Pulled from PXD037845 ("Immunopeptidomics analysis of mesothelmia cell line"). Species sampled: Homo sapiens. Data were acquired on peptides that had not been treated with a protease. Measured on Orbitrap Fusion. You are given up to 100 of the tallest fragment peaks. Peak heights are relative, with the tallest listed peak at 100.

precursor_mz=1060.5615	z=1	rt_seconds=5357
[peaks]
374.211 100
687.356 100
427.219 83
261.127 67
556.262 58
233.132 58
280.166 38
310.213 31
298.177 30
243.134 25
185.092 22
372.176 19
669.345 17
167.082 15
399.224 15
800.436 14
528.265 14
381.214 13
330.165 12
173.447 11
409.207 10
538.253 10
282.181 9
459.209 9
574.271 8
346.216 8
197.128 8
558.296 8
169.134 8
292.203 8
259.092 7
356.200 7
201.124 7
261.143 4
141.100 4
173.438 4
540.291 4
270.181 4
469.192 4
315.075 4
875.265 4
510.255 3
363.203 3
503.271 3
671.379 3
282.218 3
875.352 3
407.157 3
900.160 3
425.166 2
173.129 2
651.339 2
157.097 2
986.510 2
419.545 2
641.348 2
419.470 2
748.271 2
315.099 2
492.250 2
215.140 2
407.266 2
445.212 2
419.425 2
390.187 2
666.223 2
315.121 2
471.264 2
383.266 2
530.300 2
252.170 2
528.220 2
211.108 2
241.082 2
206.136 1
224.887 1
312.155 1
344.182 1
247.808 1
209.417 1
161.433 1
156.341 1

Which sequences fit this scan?
M[Oxidation]IIPSLEEL (very high, 99%)

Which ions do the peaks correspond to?
b3 (374.211), y6 (687.356), int(PSLE) (427.219), b2 (261.127), int(PSLEE) (556.262), a2 (233.132), int(IPS-H2O) (280.166), b3-CH4SO (310.213), int(IPS) (298.177), y2-H2O (243.134), int(PS) (185.092), y3-H2O (372.176), y6-H2O (669.345), int(PS-H2O) (167.082), int(SLE) (330.165), int(SLEE) (459.209), a3 (346.216), b2-CH4SO (197.128), b5 (558.296), int(EE) (259.092), int(SL) (201.124), y2 (261.143), y4 (503.271), b6 (671.379), int(SL-CO) (173.129), int(PS-CO) (157.097), b4-CH4SO (407.266), y3 (390.187), b4 (471.264), a5 (530.300), int(EE-H2O) (241.082), int(SLE-H2O) (312.155)

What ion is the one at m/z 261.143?
m/z 261.143 corresponds to y2, i.e. the last 2 residues (EL), charge 1+.

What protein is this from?
Nucleolar and spindle-associated protein 1 (NUSAP1, Q9BXS6), residues 1 to 9.